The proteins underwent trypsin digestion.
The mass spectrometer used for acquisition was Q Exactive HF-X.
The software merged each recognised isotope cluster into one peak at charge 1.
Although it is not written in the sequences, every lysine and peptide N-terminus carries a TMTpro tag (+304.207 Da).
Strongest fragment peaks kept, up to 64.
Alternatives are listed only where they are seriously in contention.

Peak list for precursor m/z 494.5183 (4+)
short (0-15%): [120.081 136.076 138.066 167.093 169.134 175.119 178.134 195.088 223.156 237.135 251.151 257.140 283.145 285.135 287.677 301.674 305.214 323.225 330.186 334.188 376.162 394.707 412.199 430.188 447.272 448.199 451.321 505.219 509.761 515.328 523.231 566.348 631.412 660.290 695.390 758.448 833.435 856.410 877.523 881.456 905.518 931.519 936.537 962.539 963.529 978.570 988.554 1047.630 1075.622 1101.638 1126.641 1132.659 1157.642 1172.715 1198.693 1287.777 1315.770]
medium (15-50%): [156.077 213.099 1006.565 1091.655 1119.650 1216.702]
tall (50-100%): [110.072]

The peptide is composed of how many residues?
Residue count: 14.

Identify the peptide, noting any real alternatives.
ARPEFTLPVHFYGH
Estimated probability: 99%

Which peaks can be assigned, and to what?
110.072	Imm-H
120.081	Imm-F
136.076	Imm-Y
138.066	y1-H2O
156.077	y1
195.088	y2-H2O
213.099	y2
237.135	internal VH
257.140	internal HF-CO
285.135	internal HF
305.214	cleaved tag
334.188	internal PVH
376.162	y3
447.272	internal LPVH
448.199	internal HFY
505.219	y4-H2O
515.328	b2-NH3
523.231	y4
660.290	y5
758.448	b4
856.410	y7
877.523	a5
905.518	b5
978.570	a6
988.554	b6-H2O
1006.565	b6
1091.655	a7
1101.638	b7-H2O
1119.650	b7
1198.693	b8-H2O
1216.702	b8
1287.777	a9
1315.770	b9

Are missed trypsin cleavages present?
There are none.

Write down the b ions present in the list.
b4, b5, b6, b7, b8 and b9.